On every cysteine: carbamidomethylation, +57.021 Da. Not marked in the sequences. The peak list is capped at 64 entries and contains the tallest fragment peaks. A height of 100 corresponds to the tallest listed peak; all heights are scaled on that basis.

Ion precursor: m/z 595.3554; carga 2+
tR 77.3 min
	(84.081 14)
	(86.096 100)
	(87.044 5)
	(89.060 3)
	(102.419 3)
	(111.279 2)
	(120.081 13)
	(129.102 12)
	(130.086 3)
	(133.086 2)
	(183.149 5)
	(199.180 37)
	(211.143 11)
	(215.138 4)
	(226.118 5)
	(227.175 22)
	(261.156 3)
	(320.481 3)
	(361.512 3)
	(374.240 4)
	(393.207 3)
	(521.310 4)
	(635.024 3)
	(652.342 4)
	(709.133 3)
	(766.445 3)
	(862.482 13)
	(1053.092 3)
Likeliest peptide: ILTPLMFLNK
Estimated probability: 0.75
Other candidates: IITPLMFLNK 0.20
Neutral mass: 1188.696 Da
Peaks accounted for (top candidate):
y2	261.156
y3	374.240
y4	521.310
y5	652.342
y7	862.482
b2	227.175
y1-H2O	129.102
y1-NH3	130.086
a2	199.180
int PL-CO	183.149
int PL	211.143
int LT	215.138
imm. K-NH3	84.081
imm. L/I	86.096
imm. F	120.081

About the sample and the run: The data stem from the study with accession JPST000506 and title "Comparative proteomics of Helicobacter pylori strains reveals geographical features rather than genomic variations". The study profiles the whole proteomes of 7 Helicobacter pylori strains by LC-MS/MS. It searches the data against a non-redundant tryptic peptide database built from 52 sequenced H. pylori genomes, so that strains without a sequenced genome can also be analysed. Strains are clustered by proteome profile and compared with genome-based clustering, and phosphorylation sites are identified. Recorded for this sample: organism: Helicobacter pylori. Protease for the digest: trypsin.